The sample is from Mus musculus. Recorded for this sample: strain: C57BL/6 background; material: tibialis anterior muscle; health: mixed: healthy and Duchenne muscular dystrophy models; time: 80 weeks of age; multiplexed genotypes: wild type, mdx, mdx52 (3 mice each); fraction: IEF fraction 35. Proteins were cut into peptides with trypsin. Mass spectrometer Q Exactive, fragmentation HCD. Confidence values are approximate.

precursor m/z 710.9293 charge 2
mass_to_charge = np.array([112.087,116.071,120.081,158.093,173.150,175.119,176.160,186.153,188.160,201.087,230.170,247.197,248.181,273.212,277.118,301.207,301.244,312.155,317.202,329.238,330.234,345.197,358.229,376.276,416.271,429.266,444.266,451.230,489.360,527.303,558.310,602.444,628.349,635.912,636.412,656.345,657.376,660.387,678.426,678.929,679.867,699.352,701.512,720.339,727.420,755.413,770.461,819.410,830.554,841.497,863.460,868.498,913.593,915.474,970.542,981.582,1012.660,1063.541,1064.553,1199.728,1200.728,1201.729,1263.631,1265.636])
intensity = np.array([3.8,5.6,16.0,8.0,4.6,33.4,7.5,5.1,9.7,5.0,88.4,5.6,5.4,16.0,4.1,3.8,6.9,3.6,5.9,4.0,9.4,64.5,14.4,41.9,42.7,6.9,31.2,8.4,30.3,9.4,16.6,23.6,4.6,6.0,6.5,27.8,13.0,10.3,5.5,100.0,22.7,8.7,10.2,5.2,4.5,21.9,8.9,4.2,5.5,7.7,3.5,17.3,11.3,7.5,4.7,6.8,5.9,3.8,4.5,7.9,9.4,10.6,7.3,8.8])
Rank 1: (+229.16)-DVM(+15.99)EVILK(+229.16)
Chance of being right: 99%
Formula: C58[13C]8H115N11[15N]2O18S; Monoisotopic mass: 1419.8413 Da; Error: +1.9 ppm; Explained intensity: 60%; Backbone bonds with an ion: 7 of 7; Protein match: L-2-hydroxyglutarate dehydrogenase, mitochondrial (L2hgdh, Q91YP0); Location: 348-355
Assigned peaks: y1 = 376.276; y2 = 489.360; y3 = 602.444; y4 = 701.512; y5 = 830.554; b1 = 345.197; b2 = 444.266; b4 = 720.339; b5 = 819.410; y6-CH4SO = 913.593; y7-CH4SO = 1012.660; b3-CH4SO = 527.303; b4-CH4SO = 656.345; b5-CH4SO = 755.413; b6-CH4SO = 868.498; b7-CH4SO = 981.582; a1 = 317.202; a2 = 416.271; p-CH4SO 2+ = 678.929; tag ion = 230.170